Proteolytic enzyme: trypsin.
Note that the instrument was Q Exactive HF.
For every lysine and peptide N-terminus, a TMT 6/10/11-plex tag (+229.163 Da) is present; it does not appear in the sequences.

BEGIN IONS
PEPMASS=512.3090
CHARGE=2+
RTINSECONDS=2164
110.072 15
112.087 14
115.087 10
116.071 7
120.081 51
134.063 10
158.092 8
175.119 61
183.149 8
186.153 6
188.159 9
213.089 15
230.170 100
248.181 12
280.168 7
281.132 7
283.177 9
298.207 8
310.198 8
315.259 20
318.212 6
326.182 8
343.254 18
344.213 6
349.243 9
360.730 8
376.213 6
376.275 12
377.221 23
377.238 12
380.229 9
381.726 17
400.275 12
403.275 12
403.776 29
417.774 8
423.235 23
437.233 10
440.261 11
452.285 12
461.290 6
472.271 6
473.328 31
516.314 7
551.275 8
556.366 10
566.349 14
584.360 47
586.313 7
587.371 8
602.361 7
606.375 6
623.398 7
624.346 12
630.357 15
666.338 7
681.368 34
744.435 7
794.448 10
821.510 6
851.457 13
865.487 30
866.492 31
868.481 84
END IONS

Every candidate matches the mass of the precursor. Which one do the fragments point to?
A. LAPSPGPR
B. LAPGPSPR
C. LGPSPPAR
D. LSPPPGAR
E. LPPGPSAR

Result: C, LGPSPPAR.

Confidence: firm, 99%
Peak annotations: 112.09 (immonium R-NH3); 158.09 (y1-NH3); 175.12 (y1); 230.17 (tag ion); 315.26 (a1); 326.18 (y3-NH3); 343.25 (b1); 400.28 (b2); 423.24 (y4-NH3); 440.26 (y4); 556.37 (a4); 566.35 (b4-H2O); 584.36 (b4); 624.35 (y6); 681.37 (y7)